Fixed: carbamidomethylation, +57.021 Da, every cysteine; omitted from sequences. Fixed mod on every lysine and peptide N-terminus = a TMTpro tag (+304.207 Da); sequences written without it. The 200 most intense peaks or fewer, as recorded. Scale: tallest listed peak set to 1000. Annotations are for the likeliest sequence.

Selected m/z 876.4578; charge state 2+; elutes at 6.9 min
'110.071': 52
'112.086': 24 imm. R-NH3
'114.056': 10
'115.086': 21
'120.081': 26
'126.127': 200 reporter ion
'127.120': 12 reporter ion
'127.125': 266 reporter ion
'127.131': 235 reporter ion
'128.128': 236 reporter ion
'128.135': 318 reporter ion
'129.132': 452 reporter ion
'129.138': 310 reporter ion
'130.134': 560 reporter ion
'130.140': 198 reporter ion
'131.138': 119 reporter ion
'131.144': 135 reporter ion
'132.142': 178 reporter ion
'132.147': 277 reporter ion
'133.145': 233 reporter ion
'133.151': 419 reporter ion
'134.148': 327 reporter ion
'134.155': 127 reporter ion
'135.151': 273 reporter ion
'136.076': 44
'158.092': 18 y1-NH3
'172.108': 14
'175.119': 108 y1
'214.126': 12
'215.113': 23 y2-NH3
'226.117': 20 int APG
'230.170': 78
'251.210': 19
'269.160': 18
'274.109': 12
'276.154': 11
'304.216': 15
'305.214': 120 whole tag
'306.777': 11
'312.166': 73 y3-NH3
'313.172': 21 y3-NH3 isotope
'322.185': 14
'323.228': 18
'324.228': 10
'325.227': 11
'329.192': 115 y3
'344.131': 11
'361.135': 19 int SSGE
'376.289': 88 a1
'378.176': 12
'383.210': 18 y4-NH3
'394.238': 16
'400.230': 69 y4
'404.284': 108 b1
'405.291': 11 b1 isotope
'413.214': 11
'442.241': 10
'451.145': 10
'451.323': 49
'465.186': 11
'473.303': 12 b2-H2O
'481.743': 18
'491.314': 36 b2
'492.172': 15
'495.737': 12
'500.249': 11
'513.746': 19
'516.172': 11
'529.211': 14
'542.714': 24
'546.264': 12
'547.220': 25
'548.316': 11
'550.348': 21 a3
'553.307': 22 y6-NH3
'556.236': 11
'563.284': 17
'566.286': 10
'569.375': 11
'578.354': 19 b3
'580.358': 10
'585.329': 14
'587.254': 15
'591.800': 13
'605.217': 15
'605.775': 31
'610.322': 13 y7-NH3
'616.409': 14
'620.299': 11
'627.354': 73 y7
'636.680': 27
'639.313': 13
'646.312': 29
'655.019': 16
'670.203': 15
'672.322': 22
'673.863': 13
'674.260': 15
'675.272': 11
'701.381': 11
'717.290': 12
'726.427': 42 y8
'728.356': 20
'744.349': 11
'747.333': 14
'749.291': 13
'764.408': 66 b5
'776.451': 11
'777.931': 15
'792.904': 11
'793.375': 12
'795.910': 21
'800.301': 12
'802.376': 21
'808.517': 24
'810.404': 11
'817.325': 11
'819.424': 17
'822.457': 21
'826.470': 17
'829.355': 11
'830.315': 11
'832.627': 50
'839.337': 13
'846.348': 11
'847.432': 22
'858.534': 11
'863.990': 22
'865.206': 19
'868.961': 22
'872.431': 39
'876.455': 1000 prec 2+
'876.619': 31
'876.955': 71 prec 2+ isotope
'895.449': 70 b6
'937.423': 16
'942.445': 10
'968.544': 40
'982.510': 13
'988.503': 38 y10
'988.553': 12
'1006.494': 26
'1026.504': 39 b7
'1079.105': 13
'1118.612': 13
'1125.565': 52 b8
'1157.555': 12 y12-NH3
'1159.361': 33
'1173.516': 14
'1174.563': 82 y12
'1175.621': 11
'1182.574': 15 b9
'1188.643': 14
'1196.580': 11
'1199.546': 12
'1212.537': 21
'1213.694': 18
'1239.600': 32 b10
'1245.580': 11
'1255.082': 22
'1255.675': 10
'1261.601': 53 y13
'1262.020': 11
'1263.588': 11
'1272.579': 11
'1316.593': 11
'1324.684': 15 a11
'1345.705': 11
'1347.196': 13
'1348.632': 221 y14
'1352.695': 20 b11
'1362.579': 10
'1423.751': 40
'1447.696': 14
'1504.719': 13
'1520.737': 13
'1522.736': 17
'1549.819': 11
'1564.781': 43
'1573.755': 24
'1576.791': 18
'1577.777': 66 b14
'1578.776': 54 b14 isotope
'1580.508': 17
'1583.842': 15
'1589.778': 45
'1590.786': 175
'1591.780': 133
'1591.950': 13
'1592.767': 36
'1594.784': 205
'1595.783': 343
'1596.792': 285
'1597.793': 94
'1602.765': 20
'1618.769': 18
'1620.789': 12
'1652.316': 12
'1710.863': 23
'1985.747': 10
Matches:
1. VSSGEMMVGGLAPGR, secure, 99%
Mods: only the fixed ones
Intensity explained: 68%
Backbone bonds with an ion: 12 of 14
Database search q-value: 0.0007
Source protein: Glial fibrillary acidic protein (GFAP, P14136)
Position in protein: 15-29
Protein's organism: Homo sapiens
Neutral mass: 1750.901 Da
Termini: one end was not made by the enzyme

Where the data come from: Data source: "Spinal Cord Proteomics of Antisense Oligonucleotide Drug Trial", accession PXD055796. The sample was prepared from Homo sapiens. Conditions of this sample: run type: fraction series; material: spinal cord tissue; extract: high-pH reversed-phase peptide fraction; fraction: 87. Proteolysis: trypsin. Instrument: Orbitrap Astral; fragmentation: HCD.